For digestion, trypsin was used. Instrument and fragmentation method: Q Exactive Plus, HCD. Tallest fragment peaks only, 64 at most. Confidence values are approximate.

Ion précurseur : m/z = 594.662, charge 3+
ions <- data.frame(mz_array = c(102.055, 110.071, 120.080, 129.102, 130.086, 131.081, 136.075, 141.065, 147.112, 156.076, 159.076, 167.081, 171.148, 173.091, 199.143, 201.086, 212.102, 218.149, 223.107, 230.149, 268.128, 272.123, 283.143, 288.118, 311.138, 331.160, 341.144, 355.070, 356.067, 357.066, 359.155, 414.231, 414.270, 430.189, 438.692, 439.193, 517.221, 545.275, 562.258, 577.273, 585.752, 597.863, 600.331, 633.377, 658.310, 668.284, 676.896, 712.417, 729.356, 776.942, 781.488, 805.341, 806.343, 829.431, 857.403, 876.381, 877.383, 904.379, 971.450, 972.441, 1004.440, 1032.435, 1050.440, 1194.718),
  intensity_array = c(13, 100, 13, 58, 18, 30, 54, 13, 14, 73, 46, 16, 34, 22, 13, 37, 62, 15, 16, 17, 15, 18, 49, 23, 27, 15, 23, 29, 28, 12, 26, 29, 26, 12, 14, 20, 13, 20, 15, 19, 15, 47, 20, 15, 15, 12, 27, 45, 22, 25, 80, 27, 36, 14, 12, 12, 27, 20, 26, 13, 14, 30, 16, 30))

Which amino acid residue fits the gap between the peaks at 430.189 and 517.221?
Subtraction gives 87.032, which matches the residue mass of serine (S) (87.032).

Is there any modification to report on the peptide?
None to report.

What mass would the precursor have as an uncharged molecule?
It comes to 1780.964 Da, via (m/z − 1.00728) × 3.

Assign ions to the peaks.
[(147.112, "y1 +K"), (218.149, "y2 +A"), (414.270, "y4 +PV"), (781.488, "y8"), (1194.718, "y12"), (597.863, "y12++"), (633.377, "y13++ +A"), (676.896, "y14++ +S"), (712.417, "y15++ +A"), (776.942, "y16++ +E"), (159.076, "b2 +AS"), (359.155, "b4 +AE"), (430.189, "b5 +A"), (517.221, "b6 +S"), (129.102, "y1-H2O"), (130.086, "y1-NH3"), (141.065, "b2-H2O"), (212.102, "b3-H2O"), (341.144, "b4-H2O"), (131.081, "a2"), (331.160, "a4"), (272.123, "AEA internal"), (288.118, "SAE internal"), (414.231, "PSTK internal"), (102.055, "immonium E")]

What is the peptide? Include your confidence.
1. ASAEASAPSTKPAAKPVAK, secure, 99%